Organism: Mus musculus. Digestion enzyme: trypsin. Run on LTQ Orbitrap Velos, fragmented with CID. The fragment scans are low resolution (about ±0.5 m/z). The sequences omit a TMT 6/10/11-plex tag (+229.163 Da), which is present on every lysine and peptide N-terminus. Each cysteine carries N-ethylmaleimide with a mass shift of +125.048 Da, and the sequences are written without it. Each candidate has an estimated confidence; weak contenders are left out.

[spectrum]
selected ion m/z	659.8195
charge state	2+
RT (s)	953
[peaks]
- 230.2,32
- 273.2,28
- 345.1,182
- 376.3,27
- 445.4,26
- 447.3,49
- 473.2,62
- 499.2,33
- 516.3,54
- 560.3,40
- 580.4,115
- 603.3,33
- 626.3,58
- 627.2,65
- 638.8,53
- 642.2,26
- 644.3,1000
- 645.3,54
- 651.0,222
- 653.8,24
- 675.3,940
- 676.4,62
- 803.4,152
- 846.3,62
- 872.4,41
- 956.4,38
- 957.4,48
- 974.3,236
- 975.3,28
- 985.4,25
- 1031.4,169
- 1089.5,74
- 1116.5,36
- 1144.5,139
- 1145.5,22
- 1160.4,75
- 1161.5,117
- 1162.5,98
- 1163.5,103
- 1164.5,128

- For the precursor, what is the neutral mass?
  1317.624 Da = 2 × (m/z − 1.00728).

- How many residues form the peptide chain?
  The peptide has 8 residues.

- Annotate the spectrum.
  y3 at 516.3, y4 at 644.3, y6 at 846.3, y7 at 974.3, b1 at 345.1, b2 at 473.2, b3 at 560.3, b4 at 675.3, b5 at 803.4, b6 at 1031.4, b7 at 1144.5, y3-NH3 at 499.2, y4-H2O at 626.3, y4-NH3 at 627.2, y7-H2O at 956.4, y7-NH3 at 957.4, a7 at 1116.5, precursor-H2O 2+ at 651.0, y4 isotope at 645.3, b4 isotope at 676.4, y7 isotope at 975.3, b7 isotope at 1145.5

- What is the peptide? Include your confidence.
  DQSDQCLR
Certainty: 0.99